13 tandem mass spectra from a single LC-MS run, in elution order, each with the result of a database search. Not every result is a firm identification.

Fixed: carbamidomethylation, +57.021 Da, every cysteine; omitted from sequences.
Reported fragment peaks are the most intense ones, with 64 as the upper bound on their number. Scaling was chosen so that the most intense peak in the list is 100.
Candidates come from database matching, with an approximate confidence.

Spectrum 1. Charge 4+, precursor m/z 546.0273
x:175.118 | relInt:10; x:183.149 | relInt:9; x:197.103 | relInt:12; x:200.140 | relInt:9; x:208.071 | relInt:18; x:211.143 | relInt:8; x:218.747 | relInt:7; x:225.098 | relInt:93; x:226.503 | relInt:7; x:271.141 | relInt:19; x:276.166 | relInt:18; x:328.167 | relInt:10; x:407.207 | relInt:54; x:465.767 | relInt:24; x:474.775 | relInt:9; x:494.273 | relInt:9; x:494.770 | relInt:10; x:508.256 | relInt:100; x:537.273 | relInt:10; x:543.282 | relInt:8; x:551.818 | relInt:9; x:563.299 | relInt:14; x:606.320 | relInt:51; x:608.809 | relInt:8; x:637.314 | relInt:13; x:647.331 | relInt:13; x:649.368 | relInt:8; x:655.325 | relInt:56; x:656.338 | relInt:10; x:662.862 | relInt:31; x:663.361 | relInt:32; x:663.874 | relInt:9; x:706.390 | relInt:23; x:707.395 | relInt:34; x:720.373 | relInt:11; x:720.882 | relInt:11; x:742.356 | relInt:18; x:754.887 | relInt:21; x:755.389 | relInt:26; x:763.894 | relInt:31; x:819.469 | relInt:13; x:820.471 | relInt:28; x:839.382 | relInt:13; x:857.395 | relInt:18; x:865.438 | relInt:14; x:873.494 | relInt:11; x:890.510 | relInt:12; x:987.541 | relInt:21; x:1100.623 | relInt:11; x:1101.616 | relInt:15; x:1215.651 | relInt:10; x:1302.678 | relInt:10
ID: SHPIVQGQHININ[Deamidated]SFTMTR (probable)
Identified fragments: y1 at 175.118 | int(PI-CO) at 183.149 | a2 at 197.103 | int(PI) at 211.143 | b2 at 225.098 | y2 at 276.166 | y5++ at 328.167 | y3 at 407.207 | y4 at 508.256 | b11++ at 606.320 | y5-H2O at 637.314 | y5 at 655.325 | b12++ at 662.862 | b12++ isotope at 663.361 | b13++ at 720.373 | b13++ isotope at 720.882 | y6 at 742.356 | b14-H2O++ at 754.887 | b14-H2O++ isotope at 755.389 | b14++ at 763.894 | y7-H2O at 839.382 | y7 at 857.395

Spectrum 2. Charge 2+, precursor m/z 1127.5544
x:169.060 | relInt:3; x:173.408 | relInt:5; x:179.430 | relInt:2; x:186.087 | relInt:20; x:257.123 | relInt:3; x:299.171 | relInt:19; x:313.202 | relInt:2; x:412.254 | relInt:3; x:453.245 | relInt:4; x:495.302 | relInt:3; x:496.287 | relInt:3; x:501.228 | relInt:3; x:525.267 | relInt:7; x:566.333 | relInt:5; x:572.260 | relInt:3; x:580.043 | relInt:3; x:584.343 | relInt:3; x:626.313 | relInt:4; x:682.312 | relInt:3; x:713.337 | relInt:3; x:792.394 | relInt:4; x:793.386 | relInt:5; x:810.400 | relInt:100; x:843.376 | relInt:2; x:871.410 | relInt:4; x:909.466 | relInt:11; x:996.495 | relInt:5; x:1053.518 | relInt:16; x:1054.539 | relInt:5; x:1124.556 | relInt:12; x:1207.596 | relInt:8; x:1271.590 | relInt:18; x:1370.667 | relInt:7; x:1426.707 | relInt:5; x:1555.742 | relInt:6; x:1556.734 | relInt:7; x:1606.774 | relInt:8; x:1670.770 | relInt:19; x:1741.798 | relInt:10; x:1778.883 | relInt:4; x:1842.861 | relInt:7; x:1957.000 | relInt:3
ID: GQILTAN[Deamidated]GQVM[Oxidation]AGSVPSTSQYK (probable); GQILTANGQ[Deamidated]VM[Oxidation]AGSVPSTSQYK (unlikely)
Identified fragments, taking the likeliest candidate: b2-NH3 at 169.060 | b2 at 186.087 | b3 at 299.171 | b4 at 412.254 | int(PSTSQ) at 501.228 | y4 at 525.267 | b6-H2O at 566.333 | b6 at 584.343 | y5 at 626.313 | y6 at 713.337 | y7-H2O at 792.394 | y7 at 810.400 | y17++ at 871.410 | y8 at 909.466 | y9 at 996.495 | y10 at 1053.518 | y11 at 1124.556 | y12-CH4SO at 1207.596 | y12 at 1271.590 | y13 at 1370.667 | b15-H2O at 1426.707 | y15 at 1555.742 | y15 isotope at 1556.734 | y16-CH4SO at 1606.774 | y16 at 1670.770 | y17 at 1741.798 | y18 at 1842.861

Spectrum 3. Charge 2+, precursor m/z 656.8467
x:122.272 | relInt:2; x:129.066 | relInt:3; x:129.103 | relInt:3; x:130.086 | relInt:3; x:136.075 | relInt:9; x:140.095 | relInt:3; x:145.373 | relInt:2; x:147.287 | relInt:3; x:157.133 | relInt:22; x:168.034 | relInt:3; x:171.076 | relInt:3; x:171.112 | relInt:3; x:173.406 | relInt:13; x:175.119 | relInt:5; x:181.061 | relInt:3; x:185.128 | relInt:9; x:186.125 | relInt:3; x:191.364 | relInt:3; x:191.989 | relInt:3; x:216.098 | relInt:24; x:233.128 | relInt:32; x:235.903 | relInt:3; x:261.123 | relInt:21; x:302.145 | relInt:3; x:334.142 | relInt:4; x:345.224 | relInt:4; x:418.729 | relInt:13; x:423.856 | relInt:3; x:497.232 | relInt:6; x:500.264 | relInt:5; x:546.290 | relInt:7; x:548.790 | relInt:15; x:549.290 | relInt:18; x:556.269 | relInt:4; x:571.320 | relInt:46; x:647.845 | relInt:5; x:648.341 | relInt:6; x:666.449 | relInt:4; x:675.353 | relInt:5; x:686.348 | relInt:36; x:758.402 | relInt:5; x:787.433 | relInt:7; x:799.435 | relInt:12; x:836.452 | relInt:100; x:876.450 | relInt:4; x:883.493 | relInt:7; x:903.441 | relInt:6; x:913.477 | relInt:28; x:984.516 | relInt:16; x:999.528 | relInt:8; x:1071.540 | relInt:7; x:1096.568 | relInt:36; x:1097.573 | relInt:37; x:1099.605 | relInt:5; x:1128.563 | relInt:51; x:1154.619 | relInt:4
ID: AIGSANIDPQ[Deamidated]GLR (confident)
Identified fragments: a2 at 157.133 | y1 at 175.119 | b2 at 185.128 | int(GSA) at 216.098 | y3 at 345.224 | b6-NH3 at 497.232 | y11-NH3++ at 556.269 | y5 at 571.320 | precursor-H2O++ at 647.845 | precursor-NH3++ at 648.341 | y6 at 686.348 | y7 at 799.435 | y8 at 913.477 | y9 at 984.516 | y10 at 1071.540 | y11 at 1128.563

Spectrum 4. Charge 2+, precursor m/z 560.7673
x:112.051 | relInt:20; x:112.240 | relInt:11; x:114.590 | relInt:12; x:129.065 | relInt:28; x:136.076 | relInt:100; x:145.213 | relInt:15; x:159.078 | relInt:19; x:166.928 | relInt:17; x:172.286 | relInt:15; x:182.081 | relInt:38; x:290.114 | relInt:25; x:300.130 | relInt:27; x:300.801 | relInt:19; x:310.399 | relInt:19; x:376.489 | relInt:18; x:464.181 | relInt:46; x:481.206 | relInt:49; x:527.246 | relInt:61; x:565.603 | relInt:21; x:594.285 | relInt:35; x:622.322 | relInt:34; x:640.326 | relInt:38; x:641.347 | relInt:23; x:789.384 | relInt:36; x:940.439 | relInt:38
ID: AGDSPVIGAGNY (possible)
Identified fragments: b2 at 129.065 | Y immonium at 136.076 | y1 at 182.081 | int(GAGN) at 300.130 | y5-NH3 at 464.181 | y5 at 481.206 | b6 at 527.246 | y6 at 594.285 | b7-H2O at 622.322 | b7 at 640.326

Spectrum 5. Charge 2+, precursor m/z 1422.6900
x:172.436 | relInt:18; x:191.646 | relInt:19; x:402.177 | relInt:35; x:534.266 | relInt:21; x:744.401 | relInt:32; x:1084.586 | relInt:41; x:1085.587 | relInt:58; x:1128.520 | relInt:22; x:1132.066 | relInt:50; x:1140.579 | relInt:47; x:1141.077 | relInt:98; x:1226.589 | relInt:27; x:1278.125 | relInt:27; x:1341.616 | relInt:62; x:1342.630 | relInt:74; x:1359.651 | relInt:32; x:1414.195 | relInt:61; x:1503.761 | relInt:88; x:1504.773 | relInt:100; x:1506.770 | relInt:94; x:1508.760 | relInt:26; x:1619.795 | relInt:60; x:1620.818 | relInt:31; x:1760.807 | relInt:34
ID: SWQYPAVGHTVN[Deamidated]GYAGAPVGSPIYHSK (probable)
Identified fragments: b3 at 402.177 | y4 at 534.266 | y6 at 744.401 | y10 at 1084.586 | y23-NH3++ at 1132.066 | y23++ at 1140.579 | y23++ isotope at 1141.077 | b11 at 1226.589 | b12 at 1341.616 | b12 isotope at 1342.630 | precursor-NH3++ at 1414.195 | y15 at 1503.761 | y15 isotope at 1504.773 | b17 at 1760.807

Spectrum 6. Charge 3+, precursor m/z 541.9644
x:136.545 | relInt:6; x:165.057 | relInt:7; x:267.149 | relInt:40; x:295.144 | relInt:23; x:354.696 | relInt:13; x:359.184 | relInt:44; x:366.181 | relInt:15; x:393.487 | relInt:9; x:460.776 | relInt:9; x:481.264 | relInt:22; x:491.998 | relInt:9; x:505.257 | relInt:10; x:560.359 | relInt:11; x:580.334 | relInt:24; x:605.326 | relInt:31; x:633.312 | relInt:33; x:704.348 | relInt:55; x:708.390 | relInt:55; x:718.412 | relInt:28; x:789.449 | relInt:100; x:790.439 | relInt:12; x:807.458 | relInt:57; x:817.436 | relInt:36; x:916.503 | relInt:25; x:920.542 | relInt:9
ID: HMLVVQVIAQQW[Oxidation]R (likely)
Identified fragments: b6++ at 354.696 | y2-H2O at 359.184 | b8++ at 460.776 | b4 at 481.264 | y3 at 505.257 | b5 at 580.334 | y4 at 633.312 | y5 at 704.348 | b6 at 708.390 | b7-H2O at 789.449 | b7-NH3 at 790.439 | b7 at 807.458 | y6 at 817.436 | y7 at 916.503 | b8 at 920.542

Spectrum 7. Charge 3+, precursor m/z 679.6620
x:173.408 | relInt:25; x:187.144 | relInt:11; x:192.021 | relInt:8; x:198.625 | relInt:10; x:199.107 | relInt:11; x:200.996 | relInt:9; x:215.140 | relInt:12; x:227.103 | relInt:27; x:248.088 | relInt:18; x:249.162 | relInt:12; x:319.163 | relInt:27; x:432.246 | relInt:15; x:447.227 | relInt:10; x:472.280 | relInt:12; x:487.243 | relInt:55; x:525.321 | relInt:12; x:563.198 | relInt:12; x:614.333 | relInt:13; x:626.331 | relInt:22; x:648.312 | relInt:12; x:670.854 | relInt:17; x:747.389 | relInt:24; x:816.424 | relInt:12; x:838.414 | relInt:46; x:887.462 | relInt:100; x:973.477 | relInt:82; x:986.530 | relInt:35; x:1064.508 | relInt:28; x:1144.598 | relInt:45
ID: HIFLDPDPEPEVSWQ[Deamidated]AR (probable)
Identified fragments: y8++ at 487.243 | b5 at 626.331 | y5 at 648.312 | b7 at 838.414 | y8 at 973.477 | b9 at 1064.508

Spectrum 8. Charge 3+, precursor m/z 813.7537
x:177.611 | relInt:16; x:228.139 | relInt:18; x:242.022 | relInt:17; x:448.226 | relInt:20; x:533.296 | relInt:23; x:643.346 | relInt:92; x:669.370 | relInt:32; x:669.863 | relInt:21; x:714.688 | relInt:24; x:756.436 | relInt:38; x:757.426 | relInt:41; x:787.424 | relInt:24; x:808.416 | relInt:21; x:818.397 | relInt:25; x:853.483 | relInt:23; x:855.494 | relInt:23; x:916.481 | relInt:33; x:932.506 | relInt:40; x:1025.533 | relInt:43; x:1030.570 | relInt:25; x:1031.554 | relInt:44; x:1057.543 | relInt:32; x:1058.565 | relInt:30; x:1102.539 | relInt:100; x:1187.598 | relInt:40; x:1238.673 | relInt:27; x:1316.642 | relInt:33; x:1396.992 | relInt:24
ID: RGATLSGPIDGVNVGQ[Deamidated]EVEDVLGR (probable)
Identified fragments: b7 at 643.346 | b14++ at 669.370 | y7 at 787.424 | b17-NH3++ at 818.397 | b9 at 853.483 | y8 at 916.481 | b11 at 1025.533 | y10 at 1102.539 | b13 at 1238.673

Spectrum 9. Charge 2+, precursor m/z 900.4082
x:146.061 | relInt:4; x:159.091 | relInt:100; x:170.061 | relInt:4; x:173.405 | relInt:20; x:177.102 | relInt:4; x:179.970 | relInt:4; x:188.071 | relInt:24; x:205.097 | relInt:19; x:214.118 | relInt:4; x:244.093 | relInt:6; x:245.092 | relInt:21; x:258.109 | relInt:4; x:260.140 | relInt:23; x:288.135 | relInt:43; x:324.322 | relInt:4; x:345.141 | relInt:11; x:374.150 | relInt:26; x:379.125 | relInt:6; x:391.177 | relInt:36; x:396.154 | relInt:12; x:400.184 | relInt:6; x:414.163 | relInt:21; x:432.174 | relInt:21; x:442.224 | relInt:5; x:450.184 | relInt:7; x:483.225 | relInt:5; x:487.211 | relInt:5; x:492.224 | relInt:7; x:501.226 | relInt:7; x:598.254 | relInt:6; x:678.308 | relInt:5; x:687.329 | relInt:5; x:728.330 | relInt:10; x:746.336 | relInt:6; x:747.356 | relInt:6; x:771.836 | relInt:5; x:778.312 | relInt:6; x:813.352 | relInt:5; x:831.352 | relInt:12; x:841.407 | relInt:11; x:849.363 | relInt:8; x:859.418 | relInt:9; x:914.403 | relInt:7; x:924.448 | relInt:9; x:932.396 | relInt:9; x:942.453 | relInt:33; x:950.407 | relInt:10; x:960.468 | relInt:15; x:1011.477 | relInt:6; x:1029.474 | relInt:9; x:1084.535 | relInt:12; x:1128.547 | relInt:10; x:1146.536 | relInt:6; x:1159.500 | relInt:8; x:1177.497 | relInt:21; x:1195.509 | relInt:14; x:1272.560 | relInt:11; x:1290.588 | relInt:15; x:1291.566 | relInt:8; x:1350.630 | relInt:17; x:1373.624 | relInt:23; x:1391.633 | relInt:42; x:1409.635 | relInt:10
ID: SSSTSPSGSATSGTITWW (probable)
Identified fragments: W immonium at 159.091 | y1 at 205.097 | b3-H2O at 244.093 | int(TW-CO) at 260.140 | int(TW) at 288.135 | b4-H2O at 345.141 | y2 at 391.177 | int(PSGSA) at 400.184 | b5-H2O at 432.174 | b5 at 450.184 | y3 at 492.224 | b9 at 778.312 | b10-H2O at 831.352 | b10 at 849.363 | b11-H2O at 932.396 | b11 at 950.407 | b14-H2O at 1177.497 | b14 at 1195.509 | b15-H2O at 1290.588 | y13 at 1350.630 | b16-H2O at 1391.633 | b16 at 1409.635

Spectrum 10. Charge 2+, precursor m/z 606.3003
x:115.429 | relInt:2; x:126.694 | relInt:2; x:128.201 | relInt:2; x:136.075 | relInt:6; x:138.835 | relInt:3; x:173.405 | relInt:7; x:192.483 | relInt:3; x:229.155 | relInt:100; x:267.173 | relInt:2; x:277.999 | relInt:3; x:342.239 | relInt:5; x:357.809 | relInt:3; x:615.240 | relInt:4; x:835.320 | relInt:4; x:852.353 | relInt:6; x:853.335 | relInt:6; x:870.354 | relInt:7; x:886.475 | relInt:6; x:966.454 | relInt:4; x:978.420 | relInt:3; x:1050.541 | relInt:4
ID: NGSLDYGYLPL (possible)
Identified fragments: Y immonium at 136.075 | y2 at 229.155 | y3 at 342.239 | b8-H2O at 852.353 | b8-NH3 at 853.335 | b8 at 870.354

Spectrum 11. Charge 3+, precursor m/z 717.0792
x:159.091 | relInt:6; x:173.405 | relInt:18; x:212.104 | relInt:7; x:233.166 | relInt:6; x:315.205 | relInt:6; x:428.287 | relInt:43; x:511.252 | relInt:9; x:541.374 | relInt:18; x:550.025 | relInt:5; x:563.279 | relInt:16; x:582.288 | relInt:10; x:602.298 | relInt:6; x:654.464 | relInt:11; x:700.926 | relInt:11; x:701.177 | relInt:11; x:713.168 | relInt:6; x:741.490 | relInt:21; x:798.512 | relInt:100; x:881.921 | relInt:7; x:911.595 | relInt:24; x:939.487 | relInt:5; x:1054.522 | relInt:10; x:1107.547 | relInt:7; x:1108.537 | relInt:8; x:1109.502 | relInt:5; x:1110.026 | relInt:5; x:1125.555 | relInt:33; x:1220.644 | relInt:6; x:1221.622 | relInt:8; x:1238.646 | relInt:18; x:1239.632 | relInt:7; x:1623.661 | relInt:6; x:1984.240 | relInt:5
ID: ASALSNPINAN[Deamidated]ALLGSILPALK (possible); ASALSNPIN[Deamidated]ANALLGSILPALK (unlikely); ASALSN[Deamidated]PINANALLGSILPALK (unlikely)
Identified fragments, taking the likeliest candidate: b3-H2O at 212.104 | y4 at 428.287 | int(PINAN[Deamidated]) at 511.252 | y5 at 541.374 | int(PINAN[Deamidated]A) at 582.288 | y6 at 654.464 | y7 at 741.490 | y8 at 798.512 | y9 at 911.595 | b10 at 939.487 | b11 at 1054.522 | b12-H2O at 1107.547 | b12-NH3 at 1108.537 | b12 at 1125.555 | b13-H2O at 1220.644 | b13-NH3 at 1221.622 | b13 at 1238.646

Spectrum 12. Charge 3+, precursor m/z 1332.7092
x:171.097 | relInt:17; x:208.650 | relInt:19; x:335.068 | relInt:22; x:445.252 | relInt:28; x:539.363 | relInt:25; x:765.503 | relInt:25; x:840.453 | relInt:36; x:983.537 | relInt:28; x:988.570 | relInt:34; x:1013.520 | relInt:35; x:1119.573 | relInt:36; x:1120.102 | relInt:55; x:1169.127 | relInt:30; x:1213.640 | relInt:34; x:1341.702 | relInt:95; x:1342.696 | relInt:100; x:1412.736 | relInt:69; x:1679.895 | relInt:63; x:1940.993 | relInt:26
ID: ALAAIVTEDELSPAYIVPTVFNPAVAPTIAQAVEAAAKGD picked at isotope +2 (probable)
Identified fragments: b6 at 539.363 | y18++ at 840.453 | b10 at 1013.520 | y23++ at 1119.573 | y24++ at 1169.127 | b12 at 1213.640 | y14 at 1341.702 | y27++ at 1342.696 | y15 at 1412.736 | y18 at 1679.895 | y20 at 1940.993

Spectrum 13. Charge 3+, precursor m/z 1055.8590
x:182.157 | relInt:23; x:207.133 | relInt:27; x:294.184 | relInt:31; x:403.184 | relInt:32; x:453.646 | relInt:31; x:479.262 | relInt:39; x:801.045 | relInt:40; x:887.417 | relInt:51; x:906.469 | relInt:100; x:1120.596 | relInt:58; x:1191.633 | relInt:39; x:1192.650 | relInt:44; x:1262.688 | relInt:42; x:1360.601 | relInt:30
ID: MNVSN[Deamidated]GALVSSLASDDLDLAATLAQEVNAFK (possible); MN[Deamidated]VSNGALVSSLASDDLDLAATLAQEVNAFK (unlikely)
Identified fragments, taking the likeliest candidate: y2 at 294.184 | y4 at 479.262 | b9 at 887.417 | y8 at 906.469 | y10 at 1120.596 | y11 at 1191.633 | y12 at 1262.688

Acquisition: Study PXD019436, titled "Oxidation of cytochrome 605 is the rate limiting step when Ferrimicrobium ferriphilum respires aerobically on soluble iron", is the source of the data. Sample origin: Ferrimicrobium acidiphilum DSM 19497. The study asks which respiratory proteins let the acidophilic actinobacterium Ferrimicrobium acidiphilum oxidise extracellular ferrous iron, combining in situ absorbance kinetics on intact cells with genomic and proteomic analysis. For the proteome, a single cell pellet was digested and fractionated offline into 12 fractions, each analysed by LC-MS/MS. The sample: strain: DSM 19497; material: cells. Proteolytic enzyme: trypsin. Recorded with HCD fragmentation (instrument: Orbitrap Fusion).